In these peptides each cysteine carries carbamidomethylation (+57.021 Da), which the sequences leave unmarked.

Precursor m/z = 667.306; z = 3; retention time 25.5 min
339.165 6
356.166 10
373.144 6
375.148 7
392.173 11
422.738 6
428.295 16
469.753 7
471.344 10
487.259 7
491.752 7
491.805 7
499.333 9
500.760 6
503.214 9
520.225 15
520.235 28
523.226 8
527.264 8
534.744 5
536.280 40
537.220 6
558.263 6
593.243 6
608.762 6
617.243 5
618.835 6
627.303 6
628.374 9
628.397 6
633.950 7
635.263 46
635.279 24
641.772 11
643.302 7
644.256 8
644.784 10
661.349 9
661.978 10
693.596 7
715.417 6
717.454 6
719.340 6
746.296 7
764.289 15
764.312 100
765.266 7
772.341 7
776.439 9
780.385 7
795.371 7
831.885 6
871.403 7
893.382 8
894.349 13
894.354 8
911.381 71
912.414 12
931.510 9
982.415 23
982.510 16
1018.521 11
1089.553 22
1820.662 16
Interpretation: SKVLAESESSAFEDQCGR, very strong
Modified residues: only the fixed ones; Molecular formula: C81H130N24O33S; Backbone bonds with an ion: 10 of 17; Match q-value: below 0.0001
Marked peaks: 375.15 is y3-NH3, 392.17 is y3, 428.30 is b4, 499.33 is b5, 500.76 is b10-H2O^2, 503.21 is y4-NH3, 520.23 is y4, 536.28 is b11-H2O^2, 617.24 is y5-H2O, 628.37 is b6, 635.26 is y5, 715.42 is b7, 746.30 is y6-H2O, 764.29 is y6, 893.38 is y7-H2O, 894.35 is y7-NH3, 911.38 is y7, 982.42 is y8, 1018.52 is b10, 1089.55 is b11

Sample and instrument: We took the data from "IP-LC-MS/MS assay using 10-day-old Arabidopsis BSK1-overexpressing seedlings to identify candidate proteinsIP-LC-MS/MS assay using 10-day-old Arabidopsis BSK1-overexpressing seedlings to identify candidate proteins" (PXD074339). Species of origin: Arabidopsis thaliana. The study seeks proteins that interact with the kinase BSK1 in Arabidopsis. Sample details: material: seedlings; time: 10 days; extract: anti-GFP immunoprecipitation. The digesting enzyme was trypsin. Run on timsTOF Pro, fragmented with CID.